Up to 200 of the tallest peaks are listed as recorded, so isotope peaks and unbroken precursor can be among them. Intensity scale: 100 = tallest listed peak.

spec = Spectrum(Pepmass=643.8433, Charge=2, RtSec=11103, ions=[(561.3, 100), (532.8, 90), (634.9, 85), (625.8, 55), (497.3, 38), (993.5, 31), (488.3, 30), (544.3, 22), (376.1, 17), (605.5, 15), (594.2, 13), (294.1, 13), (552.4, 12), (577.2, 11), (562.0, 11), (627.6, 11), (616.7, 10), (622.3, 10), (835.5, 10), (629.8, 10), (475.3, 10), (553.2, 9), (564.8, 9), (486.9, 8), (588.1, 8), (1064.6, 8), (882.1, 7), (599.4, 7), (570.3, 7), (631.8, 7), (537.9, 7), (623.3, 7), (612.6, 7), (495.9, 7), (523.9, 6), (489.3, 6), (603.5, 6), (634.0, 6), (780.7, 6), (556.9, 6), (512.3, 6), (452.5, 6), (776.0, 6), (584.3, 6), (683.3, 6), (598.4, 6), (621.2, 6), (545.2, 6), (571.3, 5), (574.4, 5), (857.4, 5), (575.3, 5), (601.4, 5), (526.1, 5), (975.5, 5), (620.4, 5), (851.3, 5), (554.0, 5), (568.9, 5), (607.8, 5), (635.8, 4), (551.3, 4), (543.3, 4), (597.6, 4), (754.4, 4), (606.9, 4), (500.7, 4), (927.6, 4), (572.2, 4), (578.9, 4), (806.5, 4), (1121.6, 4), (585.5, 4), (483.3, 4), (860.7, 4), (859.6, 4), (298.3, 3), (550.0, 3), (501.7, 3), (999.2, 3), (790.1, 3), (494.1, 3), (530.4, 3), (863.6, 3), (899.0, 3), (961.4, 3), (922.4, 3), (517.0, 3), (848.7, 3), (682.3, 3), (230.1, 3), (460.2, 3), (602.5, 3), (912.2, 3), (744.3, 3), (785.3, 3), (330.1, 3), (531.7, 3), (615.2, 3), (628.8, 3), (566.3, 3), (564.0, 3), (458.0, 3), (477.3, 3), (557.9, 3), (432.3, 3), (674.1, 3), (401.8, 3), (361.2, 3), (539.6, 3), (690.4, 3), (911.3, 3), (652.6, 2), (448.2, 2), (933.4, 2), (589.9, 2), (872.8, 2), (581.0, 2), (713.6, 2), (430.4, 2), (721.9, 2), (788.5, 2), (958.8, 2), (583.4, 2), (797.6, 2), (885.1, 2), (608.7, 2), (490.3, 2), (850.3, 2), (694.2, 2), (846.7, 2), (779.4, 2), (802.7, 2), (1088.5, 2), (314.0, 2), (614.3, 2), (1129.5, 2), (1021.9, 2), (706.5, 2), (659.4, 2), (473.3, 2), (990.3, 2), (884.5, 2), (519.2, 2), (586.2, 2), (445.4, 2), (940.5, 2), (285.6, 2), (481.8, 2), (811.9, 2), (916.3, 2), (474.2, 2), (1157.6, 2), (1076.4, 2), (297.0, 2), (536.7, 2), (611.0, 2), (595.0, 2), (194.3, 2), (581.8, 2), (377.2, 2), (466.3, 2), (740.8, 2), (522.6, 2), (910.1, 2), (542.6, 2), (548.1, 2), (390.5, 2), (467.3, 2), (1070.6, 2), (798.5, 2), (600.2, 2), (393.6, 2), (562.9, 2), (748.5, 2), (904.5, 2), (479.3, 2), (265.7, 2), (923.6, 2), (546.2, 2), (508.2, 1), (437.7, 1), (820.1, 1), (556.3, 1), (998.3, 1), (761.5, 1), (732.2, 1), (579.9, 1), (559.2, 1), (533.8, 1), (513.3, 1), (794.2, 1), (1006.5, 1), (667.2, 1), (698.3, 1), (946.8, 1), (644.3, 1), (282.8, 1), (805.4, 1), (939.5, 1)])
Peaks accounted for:
y3	294.1
y7	682.3
b3	605.5
b5	835.5
b6	922.4
b7	993.5
b8	1064.6
b9	1121.6
a3	577.2
prec-H2O++	634.9
b6 M+1	923.6
What it could be:
- [TMT6plex]-IVYTESAAGF: 0.65
- something unlisted: 0.35
Observed mass: 1285.672 Da

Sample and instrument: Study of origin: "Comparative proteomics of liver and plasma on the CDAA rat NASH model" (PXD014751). Organism: Rattus norvegicus. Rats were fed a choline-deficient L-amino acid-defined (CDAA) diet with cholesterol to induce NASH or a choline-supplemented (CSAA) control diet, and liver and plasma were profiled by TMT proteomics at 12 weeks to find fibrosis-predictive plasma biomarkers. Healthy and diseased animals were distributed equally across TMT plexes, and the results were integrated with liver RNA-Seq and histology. Sample conditions: strain: Han Wistar (RjHan:WI); time: 12 weeks on diet; diet: CDAA and CSAA animals mixed in one TMT plex. Digestion enzyme: trypsin. For these measurements the instrument was Orbitrap Fusion Lumos and fragmentation was done by CID. The fragment scans are low resolution (about ±0.5 m/z).